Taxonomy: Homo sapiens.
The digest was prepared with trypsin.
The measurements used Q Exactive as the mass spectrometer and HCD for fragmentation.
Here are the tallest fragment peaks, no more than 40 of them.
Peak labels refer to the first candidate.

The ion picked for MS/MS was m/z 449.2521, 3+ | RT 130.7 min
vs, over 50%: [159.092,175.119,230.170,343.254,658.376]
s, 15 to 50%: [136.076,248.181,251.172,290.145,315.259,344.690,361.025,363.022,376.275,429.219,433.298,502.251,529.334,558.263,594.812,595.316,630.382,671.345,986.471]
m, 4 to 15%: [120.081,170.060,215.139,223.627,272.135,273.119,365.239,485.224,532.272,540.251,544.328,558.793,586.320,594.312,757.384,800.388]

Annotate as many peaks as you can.
mz,ion
175.119,y1
290.145,y2
223.627,y3^2
344.690,y5^2
502.251,y7^2
343.254,b1
529.334,b2
658.376,b3
586.320,b7^2
272.135,y2-H2O
273.119,y2-NH3
429.219,y3-NH3
558.263,y4-NH3
671.345,y5-NH3
800.388,y6-NH3
986.471,y7-NH3
315.259,a1
630.382,a3
159.092,imm(W)
230.170,tag ion

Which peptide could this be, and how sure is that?
(tmt)-LWELERDR
Match confidence: near certain

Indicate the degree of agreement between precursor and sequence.
Error in ppm: -0.6 (calculated m/z 449.2524).

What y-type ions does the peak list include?
y1, y2, y3, y5 and y7.

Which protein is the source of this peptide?
General transcription factor IIH subunit 4 (GTF2H4, Q92759), residues 393 to 400.